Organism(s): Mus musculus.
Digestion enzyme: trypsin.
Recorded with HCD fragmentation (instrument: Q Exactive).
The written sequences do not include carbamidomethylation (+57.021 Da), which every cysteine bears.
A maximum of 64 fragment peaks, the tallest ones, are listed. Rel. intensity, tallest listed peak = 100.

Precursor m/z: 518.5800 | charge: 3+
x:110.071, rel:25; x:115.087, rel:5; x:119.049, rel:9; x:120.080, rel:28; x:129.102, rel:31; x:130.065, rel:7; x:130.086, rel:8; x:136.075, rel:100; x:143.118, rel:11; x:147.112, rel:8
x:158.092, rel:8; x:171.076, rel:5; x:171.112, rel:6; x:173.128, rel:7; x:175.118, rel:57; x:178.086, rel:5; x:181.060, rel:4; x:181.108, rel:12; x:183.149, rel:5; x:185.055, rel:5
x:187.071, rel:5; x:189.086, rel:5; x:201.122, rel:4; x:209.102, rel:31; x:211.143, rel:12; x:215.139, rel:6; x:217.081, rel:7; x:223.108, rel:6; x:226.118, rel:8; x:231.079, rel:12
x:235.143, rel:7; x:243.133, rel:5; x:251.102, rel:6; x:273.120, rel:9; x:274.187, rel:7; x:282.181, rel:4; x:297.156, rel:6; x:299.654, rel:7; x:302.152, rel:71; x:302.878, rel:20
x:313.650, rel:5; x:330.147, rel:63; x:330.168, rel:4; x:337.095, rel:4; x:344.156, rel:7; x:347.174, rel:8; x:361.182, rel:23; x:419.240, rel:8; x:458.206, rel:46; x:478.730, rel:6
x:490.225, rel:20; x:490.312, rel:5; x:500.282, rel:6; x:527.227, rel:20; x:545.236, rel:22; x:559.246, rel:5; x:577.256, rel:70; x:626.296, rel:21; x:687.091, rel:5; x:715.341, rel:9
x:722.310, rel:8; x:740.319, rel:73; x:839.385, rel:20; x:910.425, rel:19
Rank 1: [Acetyl]-MGVQSVAVYSEADR (confident, 99%)
Chemical formula: C65H104N18O24S
Theoretical neutral mass: 1552.7192 Da
Error: -0.6 ppm
Intensity explained: 68%
Cleavages seen: 11 of 13
Organism: Mus musculus
Labelled peaks:
y(1)+	175.118
y(3)+	361.182
y(4)+	490.225
y(5)+	577.256
y(6)+	740.319
y(7)+	839.385
y(8)+	910.425
b(2)+	231.079
b(3)+	330.147
b(4)+	458.206
b(5)+	545.236
b(7)+	715.341
y(1)-NH3+	158.092
y(2)-NH3+	273.120
y(3)-NH3+	344.156
y(5)-H2O+	559.246
y(6)-H2O+	722.310
b(5)-H2O+	527.227
b(6)-H2O+	626.296
a(3)+	302.152
VA-CO internal	143.118
VA internal	171.112
AD internal	187.071
SE-CO internal	189.086
SE internal	217.081
YS-CO internal	223.108
YS internal	251.102
imm. Y	136.075